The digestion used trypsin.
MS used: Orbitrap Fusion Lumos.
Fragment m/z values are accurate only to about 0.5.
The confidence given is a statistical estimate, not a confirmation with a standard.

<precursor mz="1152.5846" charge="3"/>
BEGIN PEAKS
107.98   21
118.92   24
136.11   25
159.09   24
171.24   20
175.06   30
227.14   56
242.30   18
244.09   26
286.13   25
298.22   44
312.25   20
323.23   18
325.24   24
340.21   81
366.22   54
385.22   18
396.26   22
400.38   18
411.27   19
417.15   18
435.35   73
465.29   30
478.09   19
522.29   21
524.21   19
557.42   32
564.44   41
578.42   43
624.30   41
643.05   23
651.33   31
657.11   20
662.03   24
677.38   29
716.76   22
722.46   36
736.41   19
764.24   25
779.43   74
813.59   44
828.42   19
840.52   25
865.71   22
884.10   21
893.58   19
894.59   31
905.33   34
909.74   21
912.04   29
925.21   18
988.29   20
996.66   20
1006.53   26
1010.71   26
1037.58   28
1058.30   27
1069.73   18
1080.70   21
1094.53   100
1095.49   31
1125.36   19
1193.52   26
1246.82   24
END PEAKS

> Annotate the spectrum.
y1 at 175.06, y3 at 435.35, y4 at 564.44, y5 at 651.33, y6 at 722.46, y7 at 779.43, y9 at 1037.58, y10 at 1094.53, y11 at 1193.52, b3 at 366.22, b4 at 465.29, b5 at 578.42, b6 at 677.38, b8 at 893.58, b9 at 1006.53, Imm-Y at 136.11, y10 isotope at 1095.49

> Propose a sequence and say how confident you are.
* DIHVLVSELSM(ox)VDATPELLALVGEEGASEPYR (prob. 99%)

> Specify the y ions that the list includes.
y1, y3, y4, y5, y6, y7, y9, y10 and y11.

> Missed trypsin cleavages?
It has none.

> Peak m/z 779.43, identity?
Identity of m/z 779.43: y7 - the last 7 residues (GASEPYR), charge 1+.